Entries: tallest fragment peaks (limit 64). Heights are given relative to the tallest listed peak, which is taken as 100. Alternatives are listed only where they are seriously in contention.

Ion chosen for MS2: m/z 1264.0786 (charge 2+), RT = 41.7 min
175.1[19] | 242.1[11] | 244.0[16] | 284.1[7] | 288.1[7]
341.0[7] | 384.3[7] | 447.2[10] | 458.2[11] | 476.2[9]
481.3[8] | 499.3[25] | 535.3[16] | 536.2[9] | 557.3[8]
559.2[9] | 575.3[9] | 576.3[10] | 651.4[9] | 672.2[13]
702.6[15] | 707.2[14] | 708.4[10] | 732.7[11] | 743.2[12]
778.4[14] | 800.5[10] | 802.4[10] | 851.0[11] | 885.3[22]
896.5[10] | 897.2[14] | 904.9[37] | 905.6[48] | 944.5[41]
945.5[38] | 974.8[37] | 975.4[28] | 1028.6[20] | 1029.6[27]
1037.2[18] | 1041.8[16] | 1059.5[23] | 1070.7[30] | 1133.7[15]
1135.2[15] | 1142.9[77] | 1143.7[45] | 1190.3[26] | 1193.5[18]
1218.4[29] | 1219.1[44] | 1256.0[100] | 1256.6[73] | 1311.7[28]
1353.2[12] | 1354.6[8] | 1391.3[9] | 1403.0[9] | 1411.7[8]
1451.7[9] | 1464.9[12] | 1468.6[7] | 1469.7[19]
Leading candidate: ENPYANAGKNPDEVSYAGDNFVR
Estimated confidence: 99%
Modifications: none | Calculated monoisotopic mass: 2526.1411 Da | Precursor mass error: +0.6 ppm | Matched intensity: 36% | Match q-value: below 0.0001 | Protein: Pre-mRNA-splicing factor SLU7 (Slu7, Q8BHJ9) | Stretches of unproven order: E1-N2, Y4-A5, N6-N10, P11-D12, E13-V14, S15-Y16, G18-D19, N20-V22
Peak identities: 1256.0: prec-NH3^2, 1142.9: y21^2, 1256.6: y11, 1059.5: b10, 1028.6: y9, 175.1: y1, 244.0: b2, 535.3: y4, 707.2: y6, 778.4: y7, 672.2: b6-NH3, 743.2: b7-NH3, 800.5: b8-NH3, 575.3: b5, 1451.7: y13-NH3, 476.2: a4, 557.3: b5-H2O, 1354.6: y12-NH3, 1468.6: y13, 341.0: b3

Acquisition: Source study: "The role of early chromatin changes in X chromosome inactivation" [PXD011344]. organism=Mus musculus. Recorded for this sample: strain: TX1072 female embryonic stem cell line or derived clone; material: embryonic stem cell nuclear extract; extract: anti-FLAG immunoprecipitation, on-bead digest. Proteins were digested with trypsin. Fragmentation: HCD; instrument: Orbitrap Fusion. Fragments were measured at unit resolution, so match them within 0.5 m/z.